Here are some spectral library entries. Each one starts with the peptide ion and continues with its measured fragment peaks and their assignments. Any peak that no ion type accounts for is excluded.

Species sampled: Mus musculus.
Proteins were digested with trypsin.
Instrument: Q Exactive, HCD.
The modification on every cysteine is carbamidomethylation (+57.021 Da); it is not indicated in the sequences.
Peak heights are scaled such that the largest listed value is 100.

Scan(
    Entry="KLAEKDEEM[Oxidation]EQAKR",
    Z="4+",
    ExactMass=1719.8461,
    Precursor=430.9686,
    MZ=[175.118,213.122,225.159,243.144,296.196,303.213,374.250,389.697,442.264,445.211,485.282,493.895,502.308,544.253,576.253,608.301,631.351,640.300,672.820,704.819,714.385,843.431,1087.496,1088.501],
    height=[83,11,11,16,13,35,100,14,13,11,18,26,54,25,22,29,39,20,14,20,17,12,13,13],
    assignment=["y1","b4-NH3++","b2-NH3","y4-NH3++","b3-NH3","y2","y3","y6++","b4","y7-H2O++","y4-NH3","y12+++","y4","y9-CH4SO++","y9++","y10-CH4SO++","y5","y10++","y11-CH4SO++","y11++","y6-CH4SO","y7-CH4SO","y9-CH4SO","y9-CH4SO 13C"]
)
Confidence: high